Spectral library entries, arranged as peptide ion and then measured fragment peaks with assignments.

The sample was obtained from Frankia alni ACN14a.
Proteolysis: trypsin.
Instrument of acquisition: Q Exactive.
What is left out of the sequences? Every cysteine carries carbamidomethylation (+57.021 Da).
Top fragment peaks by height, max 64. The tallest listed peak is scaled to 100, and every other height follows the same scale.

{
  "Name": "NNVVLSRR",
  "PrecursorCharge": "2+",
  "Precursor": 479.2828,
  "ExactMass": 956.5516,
  "mz_array": [70.066,72.082,84.081,86.097,87.056,88.040,110.072,112.087,115.087,129.102,158.092,169.098,173.129,175.119,184.072,186.124,187.072,201.101,201.123,212.067,214.119,216.934,229.093,230.151,232.141,244.165,274.187,311.135,315.707,328.161,330.197,347.168,351.226,365.241,377.722,378.212,379.730,386.725,401.228,408.739,422.262,427.254,430.243,458.237,462.259,470.281,470.770,514.310,526.767,531.336,541.311,558.332,611.821,613.380,630.407,655.392,656.349,659.384,685.361,712.445,727.372,729.472,758.460,802.432],
  "intensity_array": [13,28,5,12,6,5,10,11,2,10,6,2,15,33,6,13,4,2,15,7,2,2,28,5,46,2,10,2,2,14,2,2,6,5,2,9,5,100,2,6,2,5,13,7,2,5,24,9,2,7,12,6,6,11,7,2,10,13,6,3,17,2,8,2],
  "label": ["","imm(V)","","imm(L/I)","a1","","","imm(R-NH3)","","","y1-NH3","","","y1","","","","a2","","b2-NH3","","","b2","","","","","b3-NH3","y5++","b3","","","","y6++","","","","","y3-NH3","","y7++","","","","","prec-H2O++","prec-NH3++","y4-NH3","","y4","","","","y5-NH3","y5","","","","","y6-NH3","","y6","",""]
}
Probability correct: 0.99

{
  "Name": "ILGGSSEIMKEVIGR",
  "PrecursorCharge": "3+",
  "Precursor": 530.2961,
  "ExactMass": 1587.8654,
  "mz_array": [110.072,120.081,129.102,159.113,173.129,175.119,197.129,199.181,201.123,215.138,217.082,227.175,232.141,235.119,253.094,271.102,345.225,361.182,364.165,379.229,382.135,388.233,400.147,418.156,431.225,444.292,463.231,467.185,468.206,473.282,486.249,486.743,487.239,489.277,503.247,510.263,513.234,537.802,551.797,573.336,581.319,595.281,604.307,624.833,643.315,653.345,663.845,672.847,673.348,678.831,681.856,701.431,733.348,738.398,795.390,832.471,861.442,919.416,920.448,945.556,1019.509,1074.599,1161.646,1162.630],
  "intensity_array": [18,4,18,4,3,11,7,72,4,9,4,20,19,12,5,5,8,4,5,4,5,4,9,8,4,13,5,5,3,4,5,9,5,7,4,8,4,4,6,25,12,5,5,8,5,10,3,6,7,4,100,27,8,30,5,52,7,4,3,24,5,8,5,3],
  "label": ["","","","","","y1","","a2","","","internal-SE","b2","y2","","","","y3","","","","","","","","","y4","","","","y8++","","","","","","","","y9++","","y5","y10++","","","y11++","","y12++","","y13-H2O++","y13-NH3++","","y13++","y6","","y14++","","y7","","","","y8","","y9","",""]
}
Probability correct: 0.99

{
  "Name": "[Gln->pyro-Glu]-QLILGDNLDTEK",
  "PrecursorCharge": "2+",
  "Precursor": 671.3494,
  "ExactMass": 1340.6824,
  "mz_array": [101.071,120.081,129.102,136.076,143.118,147.113,157.134,159.076,171.113,173.129,175.119,185.129,187.071,197.129,199.181,201.124,215.139,225.124,242.150,243.132,244.093,258.145,276.156,284.196,286.142,300.155,310.213,311.171,313.187,315.128,326.171,329.182,338.208,377.203,383.196,400.228,451.292,471.257,481.238,486.338,492.230,499.248,502.749,557.381,561.257,605.315,658.424,719.358,729.462,757.459,758.460,768.414,834.384,842.547,857.524,873.392,874.388,891.406,913.584,938.517,984.620,986.597,1004.490,1057.609],
  "intensity_array": [6,5,6,5,11,9,10,5,15,19,18,16,17,9,11,8,5,5,9,5,30,5,5,7,5,5,22,5,6,5,5,15,36,20,5,8,5,7,5,4,17,5,7,7,5,7,14,17,48,5,6,8,15,32,6,6,7,100,38,7,38,6,29,7],
  "label": ["imm(Q)","","y1-H2O","","","y1","","","","","","","","a2","","","","b2","","","","y2-H2O","y2","internal-ILG","internal-LGD","","a3","","","","","","b3","y3","","","b4","","","","y4","","y9++","","","y5","","y6","","","","","y7","","","y8-H2O","y8-H2O iso1","y8","","","","","y9",""]
}
Probability correct: 0.99

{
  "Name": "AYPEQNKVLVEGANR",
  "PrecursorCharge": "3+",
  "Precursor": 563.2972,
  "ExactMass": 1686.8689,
  "mz_array": [129.102,130.086,136.076,147.113,157.133,175.119,185.128,185.165,187.144,199.108,207.113,215.139,217.082,227.102,235.107,247.107,265.117,268.165,286.177,339.681,348.688,353.253,355.160,391.232,409.220,417.220,454.758,469.205,485.264,540.784,542.635,543.283,544.305,546.263,572.284,582.303,597.299,605.335,605.834,608.829,644.348,645.336,678.358,678.865,679.366,687.362,696.368,700.888,718.884,727.392,732.312,742.405,751.415,758.415,784.432,792.418,809.448,833.366,857.487,985.560,1070.553,1087.611,1141.584,1287.687],
  "intensity_array": [68,14,100,28,83,50,45,11,57,15,84,24,15,21,18,12,16,17,26,9,10,10,11,18,13,53,84,12,24,14,19,9,10,64,17,22,17,9,21,16,54,72,11,12,17,9,13,28,10,55,14,9,51,56,9,19,10,20,31,10,9,9,12,10],
  "label": ["","","imm(Y)","","","y1","","","","","a2","","","","b2","","","","","","","","internal-PEQ","","","y4","","internal-PEQN","y13+++","","","","","y5","","","internal-PEQNK","y11-H2O++","y11-NH3++","","","y6","","y12++","y12++ iso1","","internal-PEQNKV","","y13-NH3++","y13++","","","","y7","","","","","y8","","","","",""]
}
Probability correct: 0.99

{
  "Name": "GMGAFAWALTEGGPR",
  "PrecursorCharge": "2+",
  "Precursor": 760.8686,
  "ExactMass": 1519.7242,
  "mz_array": [110.072,113.071,120.081,129.103,136.076,157.134,159.092,161.075,171.149,175.119,185.129,187.071,189.069,199.144,215.085,217.137,219.114,231.116,244.165,245.131,246.091,247.144,256.166,258.106,274.103,276.134,285.162,289.133,312.167,314.148,316.170,317.126,329.148,330.185,385.185,386.215,388.196,394.124,415.232,419.173,433.249,442.278,459.233,515.253,525.275,616.304,622.331,729.390,768.437,800.426,848.468,865.490,880.526,986.506,991.551,1008.585,1015.577,1057.544,1079.622,1192.710,1204.611,1267.690,1323.744,1332.668],
  "intensity_array": [8,9,51,8,18,31,12,8,18,19,44,10,13,39,8,14,9,7,35,13,32,11,9,15,8,11,11,17,7,7,8,13,7,27,7,23,9,12,8,9,17,52,9,10,9,30,28,40,19,80,7,65,100,93,9,24,15,69,41,16,37,11,13,7],
  "label": ["","","imm(F)","","","","imm(W)","a2","","y1","","","b2","","","","","","","","b3","","","","","internal-GAF","","a4","y3-NH3","","","b4","","","","y4","","","","","","","","y5","","y6","","y7","","y8","","","","y9","","","","y10","","","y11","","","y13"]
}
Probability correct: 0.99